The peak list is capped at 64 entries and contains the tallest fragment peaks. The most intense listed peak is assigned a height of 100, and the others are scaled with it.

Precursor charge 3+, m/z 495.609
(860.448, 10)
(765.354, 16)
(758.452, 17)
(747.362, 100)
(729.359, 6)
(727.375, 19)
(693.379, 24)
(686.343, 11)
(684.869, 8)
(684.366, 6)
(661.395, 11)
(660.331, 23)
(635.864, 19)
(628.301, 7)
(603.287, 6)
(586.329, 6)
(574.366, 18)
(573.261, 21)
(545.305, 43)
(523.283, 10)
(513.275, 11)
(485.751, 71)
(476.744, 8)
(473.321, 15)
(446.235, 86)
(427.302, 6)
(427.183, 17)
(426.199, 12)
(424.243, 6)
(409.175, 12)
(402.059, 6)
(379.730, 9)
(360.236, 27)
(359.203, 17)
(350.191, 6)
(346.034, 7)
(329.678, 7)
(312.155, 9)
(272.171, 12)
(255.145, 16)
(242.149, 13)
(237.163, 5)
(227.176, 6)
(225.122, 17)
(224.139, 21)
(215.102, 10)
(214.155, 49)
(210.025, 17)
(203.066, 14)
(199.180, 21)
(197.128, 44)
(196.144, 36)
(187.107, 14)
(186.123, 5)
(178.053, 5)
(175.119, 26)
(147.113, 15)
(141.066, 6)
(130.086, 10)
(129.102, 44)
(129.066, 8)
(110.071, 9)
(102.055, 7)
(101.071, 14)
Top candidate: VDVRQEPSTLGKR (99%)
Mods: none; Explained intensity: 23%; Cleavages seen: 9 of 12; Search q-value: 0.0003; Protein: Proliferation marker protein Ki-67 (Mki67, E9PVX6); Organism: Mus musculus; Observed mass: 1483.805 Da; Order taken from the database: R4-E6, G11-K12
Labelled peaks:
175.12: y1 +R
360.24: y3 +GK
473.32: y4 +L
237.16: y4++
574.37: y5 +T
661.40: y6 +S
758.45: y7 +P
379.73: y7++
586.33: y10++ +RQE
635.86: y11++ +V
424.24: y11+++
693.38: y12++ +D
215.10: b2 +VD
727.38: b6
684.37: y12-H2O++
684.87: y12-NH3++
187.11: a2
513.28: internal VRQE
101.07: Imm-Q
102.06: Imm-E

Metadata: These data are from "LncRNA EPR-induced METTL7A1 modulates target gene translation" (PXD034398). The sample analysed here came from Mus musculus. The proteins were cleaved with trypsin. Analysis was carried out on Q Exactive.